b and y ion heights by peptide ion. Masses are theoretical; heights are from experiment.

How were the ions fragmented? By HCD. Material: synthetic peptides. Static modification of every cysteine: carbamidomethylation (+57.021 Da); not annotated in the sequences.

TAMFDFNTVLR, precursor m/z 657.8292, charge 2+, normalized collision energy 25
173.092 42 b2
175.119 6 y1
288.203 8 y2
304.133 27 b3
387.271 5 y3
451.201 6 b4
488.319 8 y4
506.267 8 y8^2+
566.228 7 b5
571.787 50 y9^2+
602.362 17 y5
607.305 3 y10^2+
713.296 2 b6
749.430 31 y6
864.457 75 y7
1011.526 100 y8
1142.566 49 y9
1213.603 2 y10

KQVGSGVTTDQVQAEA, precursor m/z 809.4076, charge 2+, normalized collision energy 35
219.098 21 y2
257.161 17 b2
290.135 19 y3
356.229 50 b3
379.214 7 b8^2+
413.251 10 b4
418.193 29 y4
429.738 7 b9^2+
487.251 31 b10^2+
500.283 19 b5
517.262 10 y5
551.280 48 b11^2+
557.304 17 b6
600.815 24 b12^2+
656.373 100 b7
664.844 10 b13^2+
700.362 24 b14^2+
757.420 45 b8
858.468 31 b9
973.495 60 b10
1101.553 93 b11
1200.622 62 b12
1328.680 12 b13

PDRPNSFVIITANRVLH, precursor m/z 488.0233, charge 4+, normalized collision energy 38
156.077 100 y1
213.087 3 b2
233.624 1 b4^2+
269.161 13 y2
290.646 11 b5^2+
319.690 2 y5^2+
334.162 20 b6^2+
355.209 5 y6^2+
368.229 2 y3
369.188 15 b3
405.733 28 y7^2+
407.696 17 b7^2+
457.230 7 b8^2+
462.275 21 y8^2+
518.817 8 y9^2+
524.330 3 y4
568.351 1 y10^2+
580.284 18 b5
638.373 16 y5
667.316 39 b6
709.410 33 y6
791.428 2 b14^2+
810.458 81 y7
814.384 35 b7
913.453 20 b8
923.542 29 y8
1026.537 4 b9
1036.626 5 y9

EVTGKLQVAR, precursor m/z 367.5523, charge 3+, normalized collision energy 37
175.119 53 y1
246.156 21 y2
345.224 31 y3
357.735 8 y6^2+
386.245 9 y7^2+
436.769 4 y8^2+
473.283 65 y4
586.367 100 y5
714.462 7 y6
771.484 7 y7

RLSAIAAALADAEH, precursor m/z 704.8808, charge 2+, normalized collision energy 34
156.077 100 y1
285.119 12 y2
342.214 6 b7^2+
356.156 12 y3
377.732 10 b8^2+
428.262 1 b4
434.274 6 b9^2+
469.793 3 b10^2+
471.183 6 y4
527.306 1 b11^2+
541.346 4 b5
542.221 5 y5
612.383 5 b6
655.305 2 y6
683.420 8 b7
726.342 1 y7
754.457 20 b8
867.541 7 b9
938.578 5 b10
1053.605 32 b11
1124.642 8 b12
1253.685 27 b13

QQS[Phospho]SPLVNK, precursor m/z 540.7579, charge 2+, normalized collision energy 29
147.113 25 y1
257.124 8 b2
261.156 100 y2
285.684 3 y5^2+
360.224 47 y3
424.123 4 b3
473.308 9 y4
476.729 2 y8^2+
570.361 85 y5
657.393 22 y6
721.292 3 b6
820.360 7 b7
824.391 17 y7
934.403 2 b8

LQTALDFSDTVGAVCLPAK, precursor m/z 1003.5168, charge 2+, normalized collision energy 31
147.113 11 y1
242.150 48 b2
315.203 100 y3
343.198 15 b3
414.235 13 b4
428.287 17 y4
588.317 49 y5
687.386 13 y6
815.444 55 y8
914.513 16 y9
1015.560 16 y10
1130.587 14 y11
1217.620 37 y12
1364.688 26 y13
1479.715 30 y14
1592.799 13 y15

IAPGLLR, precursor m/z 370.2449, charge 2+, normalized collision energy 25
175.119 1 y1
185.128 10 b2
278.184 100 y5^2+
313.703 2 y6^2+
401.287 2 y3
458.309 15 y4
555.361 41 y5
626.398 5 y6